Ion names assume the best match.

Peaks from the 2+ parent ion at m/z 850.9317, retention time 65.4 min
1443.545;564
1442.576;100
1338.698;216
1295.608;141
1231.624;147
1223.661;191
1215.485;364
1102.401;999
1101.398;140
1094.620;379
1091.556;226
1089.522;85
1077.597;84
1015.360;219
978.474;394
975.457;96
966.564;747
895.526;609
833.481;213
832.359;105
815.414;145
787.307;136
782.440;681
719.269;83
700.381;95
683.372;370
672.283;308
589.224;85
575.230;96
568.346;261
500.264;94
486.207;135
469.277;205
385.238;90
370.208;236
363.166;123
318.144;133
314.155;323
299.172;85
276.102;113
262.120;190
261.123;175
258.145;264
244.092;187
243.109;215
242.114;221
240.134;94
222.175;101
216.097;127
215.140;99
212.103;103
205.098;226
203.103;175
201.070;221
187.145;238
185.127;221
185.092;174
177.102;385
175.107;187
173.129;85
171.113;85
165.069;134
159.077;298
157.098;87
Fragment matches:
ion	m/z
y1	185.127
y2	299.172
y3	370.208
y4	469.277
y5	568.346
y6	683.372
y7	782.440
y8	895.526
y9	966.564
y10	1094.620
y11	1223.661
y12	1338.698
b2	205.098
b3	262.120
b4	363.166
y10-NH3	1077.597
b6-H2O	589.224
a2	177.102
Assignment: GFGTDEQAIVDVVANR(+10.01) (confidence 99%)
Modified residues: a heavy SILAC label on R16
Calculated monoisotopic mass: 1699.8405 Da
Precursor error: +4.9 ppm
Intensity explained: 38%
Bond coverage: 14 of 15
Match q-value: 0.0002
Protein: Annexin A7 (ANXA7, P20073)
Location: 200-215
Taxon: Homo sapiens
Order not fixed by the main ion series: G1-F2

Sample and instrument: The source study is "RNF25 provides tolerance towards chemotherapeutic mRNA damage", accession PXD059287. Sample source (organism): Homo sapiens. Experimental condition: strain: HAP1; material: cells; dose: 5 µM; time: 4 hours; extract: diGly (ubiquitin remnant) peptide enrichment. Digestion enzyme: trypsin. MS/MS on Q Exactive Plus, fragmentation by HCD.